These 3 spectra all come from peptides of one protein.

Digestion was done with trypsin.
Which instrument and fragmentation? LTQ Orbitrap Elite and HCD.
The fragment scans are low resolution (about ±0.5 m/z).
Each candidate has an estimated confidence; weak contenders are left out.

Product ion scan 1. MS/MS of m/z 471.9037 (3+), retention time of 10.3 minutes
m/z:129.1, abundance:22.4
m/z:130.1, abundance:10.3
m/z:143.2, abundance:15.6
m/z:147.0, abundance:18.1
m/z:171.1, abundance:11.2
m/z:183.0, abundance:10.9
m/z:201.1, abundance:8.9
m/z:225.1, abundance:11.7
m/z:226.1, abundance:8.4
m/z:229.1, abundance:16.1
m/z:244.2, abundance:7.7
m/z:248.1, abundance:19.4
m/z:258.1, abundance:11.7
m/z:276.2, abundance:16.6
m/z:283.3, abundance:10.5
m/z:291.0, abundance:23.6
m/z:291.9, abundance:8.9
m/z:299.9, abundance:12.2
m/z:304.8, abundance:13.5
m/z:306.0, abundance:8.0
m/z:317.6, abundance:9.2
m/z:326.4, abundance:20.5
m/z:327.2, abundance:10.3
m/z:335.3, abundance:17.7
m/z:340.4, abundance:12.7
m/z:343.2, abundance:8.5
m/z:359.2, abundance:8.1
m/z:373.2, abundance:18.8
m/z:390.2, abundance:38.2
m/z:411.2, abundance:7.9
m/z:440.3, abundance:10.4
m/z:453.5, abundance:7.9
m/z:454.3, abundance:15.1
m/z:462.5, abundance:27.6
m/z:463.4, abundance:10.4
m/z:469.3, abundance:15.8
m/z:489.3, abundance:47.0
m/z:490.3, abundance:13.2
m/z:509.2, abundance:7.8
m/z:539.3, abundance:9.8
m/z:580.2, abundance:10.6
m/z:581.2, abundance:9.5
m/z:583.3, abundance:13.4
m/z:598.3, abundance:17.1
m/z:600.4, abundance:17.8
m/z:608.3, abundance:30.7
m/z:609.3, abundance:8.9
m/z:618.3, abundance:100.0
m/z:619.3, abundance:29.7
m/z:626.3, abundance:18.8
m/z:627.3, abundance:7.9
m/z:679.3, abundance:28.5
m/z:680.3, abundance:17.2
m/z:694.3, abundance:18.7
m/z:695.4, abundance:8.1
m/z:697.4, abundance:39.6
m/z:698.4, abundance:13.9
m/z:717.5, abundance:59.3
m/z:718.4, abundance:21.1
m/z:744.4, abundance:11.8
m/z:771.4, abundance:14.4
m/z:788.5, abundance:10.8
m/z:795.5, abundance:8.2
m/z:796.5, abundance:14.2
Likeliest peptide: VSHSQSAVEVNEK - high, 99%
Explained peaks: y_1-18 (129.1) | y_1 (147.0) | y_2-18 (258.1) | y_2 (276.2) | b_3-18 (306.0) | y_6^2+ (359.2) | y_3-17 (373.2) | y_3 (390.2) | b_4 (411.2) | y_4 (489.3) | y_4 isotope (490.3) | b_5 (539.3) | b_6-18 (608.3) | b_6-18 isotope (609.3) | y_5 (618.3) | y_5 isotope (619.3) | b_6 (626.3) | b_6 isotope (627.3) | b_7-18 (679.3) | b_7 (697.4) | b_7 isotope (698.4) | y_6 (717.5) | y_6 isotope (718.4) | y_7 (788.5) | b_8 (796.5)

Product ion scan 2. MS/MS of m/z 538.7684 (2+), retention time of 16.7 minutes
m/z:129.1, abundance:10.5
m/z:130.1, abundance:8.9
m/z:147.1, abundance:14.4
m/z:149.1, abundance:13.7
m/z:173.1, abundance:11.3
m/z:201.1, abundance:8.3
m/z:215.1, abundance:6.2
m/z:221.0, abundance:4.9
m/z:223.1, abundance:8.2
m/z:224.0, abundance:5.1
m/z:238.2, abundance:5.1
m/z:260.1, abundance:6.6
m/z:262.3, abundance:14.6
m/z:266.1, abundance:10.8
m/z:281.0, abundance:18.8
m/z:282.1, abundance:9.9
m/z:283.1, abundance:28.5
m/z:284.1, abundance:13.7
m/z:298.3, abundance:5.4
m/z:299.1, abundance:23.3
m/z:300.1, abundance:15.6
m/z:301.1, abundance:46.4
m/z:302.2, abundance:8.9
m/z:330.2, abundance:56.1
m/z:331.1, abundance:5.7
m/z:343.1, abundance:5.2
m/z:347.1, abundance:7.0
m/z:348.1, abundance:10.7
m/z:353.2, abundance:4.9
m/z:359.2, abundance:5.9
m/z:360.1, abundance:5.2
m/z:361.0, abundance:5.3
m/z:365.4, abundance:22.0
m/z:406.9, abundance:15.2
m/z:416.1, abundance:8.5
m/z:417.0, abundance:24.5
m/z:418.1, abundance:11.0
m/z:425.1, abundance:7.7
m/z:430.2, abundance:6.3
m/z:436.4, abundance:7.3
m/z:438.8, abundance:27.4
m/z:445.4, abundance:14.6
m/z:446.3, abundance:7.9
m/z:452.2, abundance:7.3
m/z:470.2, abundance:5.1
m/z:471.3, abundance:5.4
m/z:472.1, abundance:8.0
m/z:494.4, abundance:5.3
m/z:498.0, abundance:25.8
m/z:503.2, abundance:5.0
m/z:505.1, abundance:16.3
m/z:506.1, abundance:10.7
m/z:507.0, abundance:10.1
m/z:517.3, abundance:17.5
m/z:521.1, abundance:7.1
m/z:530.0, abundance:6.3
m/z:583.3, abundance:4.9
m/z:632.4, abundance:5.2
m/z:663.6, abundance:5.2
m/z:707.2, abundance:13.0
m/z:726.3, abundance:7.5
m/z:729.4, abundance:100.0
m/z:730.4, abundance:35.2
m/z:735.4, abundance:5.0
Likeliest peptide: EAM(ox)PDASVLK - high, 99%
Explained peaks: y_1-18 (129.1) | y_1 (147.1) | a_2 (173.1) | b_2 (201.1) | y_2 (260.1) | b_3-18 (330.2) | b_3 (348.1) | y_3 (359.2) | y_7^2+ (365.4) | a_4 (417.0) | y_8^2+ (438.8) | b_4 (445.4) | y_5 (517.3) | y_6 (632.4) | y_7 (729.4) | y_7 isotope (730.4)

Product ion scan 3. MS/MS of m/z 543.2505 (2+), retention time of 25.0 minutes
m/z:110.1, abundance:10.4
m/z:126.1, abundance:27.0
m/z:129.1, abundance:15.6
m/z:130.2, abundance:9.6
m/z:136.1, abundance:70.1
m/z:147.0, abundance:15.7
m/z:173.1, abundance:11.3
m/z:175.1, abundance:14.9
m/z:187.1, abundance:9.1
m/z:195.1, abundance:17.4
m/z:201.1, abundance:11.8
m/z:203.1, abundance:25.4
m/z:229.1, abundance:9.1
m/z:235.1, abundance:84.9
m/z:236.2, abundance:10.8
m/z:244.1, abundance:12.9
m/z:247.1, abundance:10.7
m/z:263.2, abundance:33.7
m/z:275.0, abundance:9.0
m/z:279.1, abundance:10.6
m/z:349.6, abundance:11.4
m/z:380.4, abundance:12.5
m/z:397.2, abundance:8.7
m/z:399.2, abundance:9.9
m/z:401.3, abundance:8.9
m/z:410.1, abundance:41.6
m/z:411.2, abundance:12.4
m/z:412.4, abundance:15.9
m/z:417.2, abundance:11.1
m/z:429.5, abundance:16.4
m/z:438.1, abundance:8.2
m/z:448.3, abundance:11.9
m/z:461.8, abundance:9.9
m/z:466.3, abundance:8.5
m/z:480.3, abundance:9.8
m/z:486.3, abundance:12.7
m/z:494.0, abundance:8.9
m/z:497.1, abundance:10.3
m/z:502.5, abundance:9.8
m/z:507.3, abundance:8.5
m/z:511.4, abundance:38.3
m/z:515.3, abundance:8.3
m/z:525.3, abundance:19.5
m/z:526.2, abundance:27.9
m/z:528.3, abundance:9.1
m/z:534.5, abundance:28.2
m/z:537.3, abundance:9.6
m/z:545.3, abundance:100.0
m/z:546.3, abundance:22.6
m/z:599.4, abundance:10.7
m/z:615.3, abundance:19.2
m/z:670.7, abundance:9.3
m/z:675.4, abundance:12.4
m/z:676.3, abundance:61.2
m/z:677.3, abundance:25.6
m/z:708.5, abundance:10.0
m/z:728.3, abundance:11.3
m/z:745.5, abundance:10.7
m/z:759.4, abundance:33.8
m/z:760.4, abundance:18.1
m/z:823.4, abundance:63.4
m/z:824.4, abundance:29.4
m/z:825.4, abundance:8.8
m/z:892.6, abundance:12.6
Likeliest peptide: YVM(ox)MPAMAR - high, 99%
Explained peaks: y_1 (175.1) | y_2-17 (229.1) | a_2 (235.1) | b_2 (263.2) | b_3 (410.1) | b_3 isotope (411.2) | y_7^2+ (412.4) | y_4 (448.3) | y_8^2+ (461.8) | y_5-17 (528.3) | p-18^2+ (534.5) | y_5 (545.3) | y_5 isotope (546.3) | y_6 (676.3) | y_6 isotope (677.3) | y_7 (823.4) | y_7 isotope (824.4)

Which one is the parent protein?
Indolepyruvate oxidoreductase subunit IorA (Ccel_0667, B8I7C3, Ruminiclostridium cellulolyticum).

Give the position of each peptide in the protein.
VSHSQSAVEVNEK (162-174), YVMMPAMAR (189-197), EAMPDASVLK (243-252).

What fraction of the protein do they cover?
Coverage: 32 of 578 residues, 6%.